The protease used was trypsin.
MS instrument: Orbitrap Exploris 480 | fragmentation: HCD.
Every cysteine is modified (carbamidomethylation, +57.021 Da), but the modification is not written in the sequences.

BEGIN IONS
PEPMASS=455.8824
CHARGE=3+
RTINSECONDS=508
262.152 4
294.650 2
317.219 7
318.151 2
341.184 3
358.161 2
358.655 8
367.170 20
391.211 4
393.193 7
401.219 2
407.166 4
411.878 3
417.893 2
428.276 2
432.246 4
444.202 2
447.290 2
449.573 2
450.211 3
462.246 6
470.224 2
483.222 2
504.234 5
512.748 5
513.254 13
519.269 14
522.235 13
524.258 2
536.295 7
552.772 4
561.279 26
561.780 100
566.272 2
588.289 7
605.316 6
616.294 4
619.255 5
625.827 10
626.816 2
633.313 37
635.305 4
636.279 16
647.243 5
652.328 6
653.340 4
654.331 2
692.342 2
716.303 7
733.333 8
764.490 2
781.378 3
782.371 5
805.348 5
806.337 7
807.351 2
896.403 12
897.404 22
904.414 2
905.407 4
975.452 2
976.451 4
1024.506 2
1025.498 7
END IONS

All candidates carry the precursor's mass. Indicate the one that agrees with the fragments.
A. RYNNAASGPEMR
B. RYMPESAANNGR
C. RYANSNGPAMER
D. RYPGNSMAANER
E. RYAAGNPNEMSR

Option E. Matched b and y ions per candidate: 0 for A, 0 for B, 1 for C, 2 for D and 10 for E.

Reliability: firm, 99%
Marked peaks: 262.152 y2, 393.193 y3, 522.235 y4, 636.279 y5, 733.333 y6, 367.170 y6^2+, 391.211 b3, 462.246 b4, 519.269 b5, 633.313 b6, 619.255 y5-NH3, 716.303 y6-NH3, 358.161 y6-H2O^2+, 358.655 y6-NH3^2+, 605.316 a6, 450.211 p-NH3^3+
Further peaks fit a co-eluting peptide: LKPKDEGYDVAK (3+), giving 317.219 y3, 432.246 y4, 652.328 y6, 781.378 y7, 896.403 y8